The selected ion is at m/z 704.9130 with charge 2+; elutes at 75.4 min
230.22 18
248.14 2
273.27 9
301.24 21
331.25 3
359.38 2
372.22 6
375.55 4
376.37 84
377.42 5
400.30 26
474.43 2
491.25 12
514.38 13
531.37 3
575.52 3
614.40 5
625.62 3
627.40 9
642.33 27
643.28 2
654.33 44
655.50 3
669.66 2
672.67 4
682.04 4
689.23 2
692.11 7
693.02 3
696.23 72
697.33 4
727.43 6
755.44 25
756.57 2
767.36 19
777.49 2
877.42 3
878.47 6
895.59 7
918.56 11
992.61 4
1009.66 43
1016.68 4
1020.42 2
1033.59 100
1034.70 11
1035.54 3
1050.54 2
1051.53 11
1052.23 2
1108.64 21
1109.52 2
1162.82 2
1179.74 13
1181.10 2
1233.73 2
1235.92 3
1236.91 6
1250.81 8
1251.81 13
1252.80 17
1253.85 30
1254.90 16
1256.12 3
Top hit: [TMT6plex]-AVNQIYDK[TMT6plex]
Reliability: 99%
Other candidates: n/a
Molecular formula: C58[13C]8H107N13[15N]2O18
Calculated monoisotopic mass: 1407.8128 Da
Bond coverage: 7 of 7
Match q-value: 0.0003
From protein: Eukaryotic translation initiation factor 3 subunit E (PAPYR_4895, A0ABQ8UM88)
Residues: 533-540
Protein's organism: Paratrimastix pyriformis
Observed mass: 1407.811 Da
Residues the ladder does not order: none
Interpreted peaks: {"a1": 273.27, "b1": 301.24, "y1-17": 359.38, "a2": 372.22, "y1": 376.37, "y1+i": 377.42, "b2": 400.30, "y2": 491.25, "b3": 514.38, "a4": 614.40, "b4": 642.33, "b4+i": 643.28, "y3": 654.33, "y3+i": 655.50, "parent-18^2": 696.23, "a5": 727.43, "b5": 755.44, "b5+i": 756.57, "y4": 767.36, "y5-17": 878.47, "y5": 895.59, "b6": 918.56, "y6-17": 992.61, "y6": 1009.66, "b7-17": 1016.68, "b7": 1033.59, "b7+i": 1034.70, "y7": 1108.64, "y7+i": 1109.52}

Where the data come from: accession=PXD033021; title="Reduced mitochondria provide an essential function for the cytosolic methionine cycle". Organism: Paratrimastix pyriformis. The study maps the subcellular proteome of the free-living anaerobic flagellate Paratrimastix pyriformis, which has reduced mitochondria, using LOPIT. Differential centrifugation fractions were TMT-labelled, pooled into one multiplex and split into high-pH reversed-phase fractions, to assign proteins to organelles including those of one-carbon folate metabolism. Recorded for this sample: material: cells; tmt channels: differential centrifugation subcellular fractions (LOPIT). The peptides come from proteins digested with trypsin. Instrument: Orbitrap Fusion, CID. Fragment tolerance: 0.5 m/z.